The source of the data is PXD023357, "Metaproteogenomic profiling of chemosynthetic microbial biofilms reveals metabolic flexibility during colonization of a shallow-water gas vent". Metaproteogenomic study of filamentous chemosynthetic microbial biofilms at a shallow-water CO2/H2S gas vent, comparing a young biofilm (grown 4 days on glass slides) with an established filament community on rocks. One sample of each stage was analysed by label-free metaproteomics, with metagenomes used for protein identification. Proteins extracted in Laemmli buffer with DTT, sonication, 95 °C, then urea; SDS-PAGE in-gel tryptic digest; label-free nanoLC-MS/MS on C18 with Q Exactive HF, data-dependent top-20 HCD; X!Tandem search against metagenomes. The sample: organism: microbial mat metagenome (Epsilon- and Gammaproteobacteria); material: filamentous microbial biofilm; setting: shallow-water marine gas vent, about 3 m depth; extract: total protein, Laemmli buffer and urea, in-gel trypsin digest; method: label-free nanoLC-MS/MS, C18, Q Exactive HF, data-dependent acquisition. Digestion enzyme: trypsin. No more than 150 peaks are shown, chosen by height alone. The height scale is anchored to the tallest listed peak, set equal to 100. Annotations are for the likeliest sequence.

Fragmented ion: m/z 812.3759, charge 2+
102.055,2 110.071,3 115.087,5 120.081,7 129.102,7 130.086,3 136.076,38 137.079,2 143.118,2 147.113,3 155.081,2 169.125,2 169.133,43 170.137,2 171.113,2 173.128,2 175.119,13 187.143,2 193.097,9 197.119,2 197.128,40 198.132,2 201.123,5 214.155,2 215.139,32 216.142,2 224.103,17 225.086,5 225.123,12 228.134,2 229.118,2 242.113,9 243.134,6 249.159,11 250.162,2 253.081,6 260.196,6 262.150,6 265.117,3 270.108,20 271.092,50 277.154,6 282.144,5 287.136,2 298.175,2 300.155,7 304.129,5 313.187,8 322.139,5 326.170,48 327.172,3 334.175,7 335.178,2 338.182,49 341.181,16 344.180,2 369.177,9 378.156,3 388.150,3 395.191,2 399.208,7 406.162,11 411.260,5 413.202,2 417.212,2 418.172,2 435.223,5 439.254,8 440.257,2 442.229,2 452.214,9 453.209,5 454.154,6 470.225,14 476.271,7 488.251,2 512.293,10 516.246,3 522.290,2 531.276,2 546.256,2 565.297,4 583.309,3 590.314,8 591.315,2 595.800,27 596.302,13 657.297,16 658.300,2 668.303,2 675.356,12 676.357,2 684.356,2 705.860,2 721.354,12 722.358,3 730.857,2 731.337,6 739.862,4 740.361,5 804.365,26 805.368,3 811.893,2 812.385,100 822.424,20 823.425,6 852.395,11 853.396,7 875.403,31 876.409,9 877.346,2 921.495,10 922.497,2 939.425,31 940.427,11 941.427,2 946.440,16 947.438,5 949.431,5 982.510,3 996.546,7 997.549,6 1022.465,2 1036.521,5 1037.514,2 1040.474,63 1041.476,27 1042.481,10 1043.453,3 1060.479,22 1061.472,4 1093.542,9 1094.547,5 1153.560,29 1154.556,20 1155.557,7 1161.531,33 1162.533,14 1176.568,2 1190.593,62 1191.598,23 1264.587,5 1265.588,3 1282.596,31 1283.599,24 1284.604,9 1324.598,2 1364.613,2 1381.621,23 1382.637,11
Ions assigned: y1 175.119, y2 338.182, y3 453.209, y5 657.297, y6 804.365, y7 875.403, y8 946.440, y9 1060.479, y10 1161.531, y11 1324.598, y12 1381.621, b2 243.134, b3 300.155, y9-NH3 1043.453, b2-H2O 225.123, b3-H2O 282.144, b5-H2O 546.256, b7-H2O 731.337, b9-H2O 949.431, a1 102.055, a2 215.139, int. TNA 287.136, int. GYT-H2O 304.129, int. GYT 322.139, int. IGY 334.175, int. IGYT 435.223, imm F 120.081, imm Y 136.076, imm Y M+1 137.079, a2 M+1 216.142, int. IGY M+1 335.178, y5 M+1 658.300, y6 M+1 805.368, y7 M+1 876.409, y8 M+1 947.438, y10 M+1 1162.533
Candidates:
- EIGYTNAAFGFDYR - 99%
Mods: none
Calculated mass: 1622.7365 Da
Mass error: +0.4 ppm
Intensity explained: 27%
Cleavages seen: 11 of 13
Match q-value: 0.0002
Neutral mass: 1622.737 Da
Stretches of unproven order: E1-I2, G10-F11